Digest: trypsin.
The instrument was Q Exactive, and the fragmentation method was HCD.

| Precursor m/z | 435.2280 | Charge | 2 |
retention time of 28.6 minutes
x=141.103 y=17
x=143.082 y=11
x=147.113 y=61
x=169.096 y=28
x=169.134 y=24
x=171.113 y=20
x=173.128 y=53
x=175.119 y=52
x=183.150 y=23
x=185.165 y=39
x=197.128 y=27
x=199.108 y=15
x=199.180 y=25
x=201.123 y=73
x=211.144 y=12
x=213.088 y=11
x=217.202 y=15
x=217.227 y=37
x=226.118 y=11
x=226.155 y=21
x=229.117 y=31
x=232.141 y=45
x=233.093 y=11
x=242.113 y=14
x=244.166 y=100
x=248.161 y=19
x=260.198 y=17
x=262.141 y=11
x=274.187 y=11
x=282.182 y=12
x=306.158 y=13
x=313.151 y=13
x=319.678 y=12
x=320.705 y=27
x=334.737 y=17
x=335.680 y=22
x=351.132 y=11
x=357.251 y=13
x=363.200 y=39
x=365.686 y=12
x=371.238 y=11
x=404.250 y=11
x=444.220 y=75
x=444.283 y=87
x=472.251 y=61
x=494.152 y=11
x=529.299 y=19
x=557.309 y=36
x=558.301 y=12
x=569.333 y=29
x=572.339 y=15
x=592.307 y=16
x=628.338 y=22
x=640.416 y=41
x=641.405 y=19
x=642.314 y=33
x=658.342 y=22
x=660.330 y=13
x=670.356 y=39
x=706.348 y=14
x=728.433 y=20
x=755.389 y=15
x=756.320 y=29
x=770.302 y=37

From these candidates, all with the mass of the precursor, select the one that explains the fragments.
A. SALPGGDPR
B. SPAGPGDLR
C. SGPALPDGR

The answer is SGPALPDGR, option C. Matching b and y ions: 2 for A, 3 for B and 8 for C.

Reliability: confident
Peaks accounted for:
444.22 → y4
175.12 → y1
232.14 → y2
363.20 → y7++
557.31 → y5
628.34 → y6
242.11 → b3
313.15 → b4
306.16 → y6-NH3++